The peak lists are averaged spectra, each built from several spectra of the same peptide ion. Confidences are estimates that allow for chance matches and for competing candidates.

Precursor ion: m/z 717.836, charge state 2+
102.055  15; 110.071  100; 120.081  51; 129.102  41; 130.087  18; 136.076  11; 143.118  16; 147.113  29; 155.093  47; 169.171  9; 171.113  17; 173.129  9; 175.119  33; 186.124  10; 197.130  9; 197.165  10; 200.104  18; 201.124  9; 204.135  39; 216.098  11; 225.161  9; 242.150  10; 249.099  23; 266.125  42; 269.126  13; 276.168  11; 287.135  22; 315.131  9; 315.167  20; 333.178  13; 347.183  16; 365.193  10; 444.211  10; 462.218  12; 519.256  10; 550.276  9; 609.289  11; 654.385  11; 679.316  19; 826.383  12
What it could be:
  HQVNAEFFEEGK - 99%
Modified residues: none
Theoretical neutral mass: 1433.6575 Da
Bonds covered: 9 of 11
Protein: Glutamine synthetase (glnA, P0A9C5)
Protein's organism: Escherichia coli
Residues whose order the peaks leave open: H1-Q2, N4-A5
Fragment annotation:
147.11 → y1 +K
204.14 → y2 +G
333.18 → y3 +E
462.22 → y4 +E
609.29 → y5 +F
266.13 → b2 +HQ
365.19 → b3 +V
550.28 → b5 +NA
679.32 → b6 +E
826.38 → b7 +F
129.10 → y1-H2O
130.09 → y1-NH3
186.12 → y2-H2O
315.17 → y3-H2O
444.21 → y4-H2O
249.10 → b2-NH3
347.18 → b3-H2O
315.13 → NAE internal
102.06 → imm E
110.07 → imm H
120.08 → imm F

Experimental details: Species: Escherichia coli. Fragmentation mode: HCD.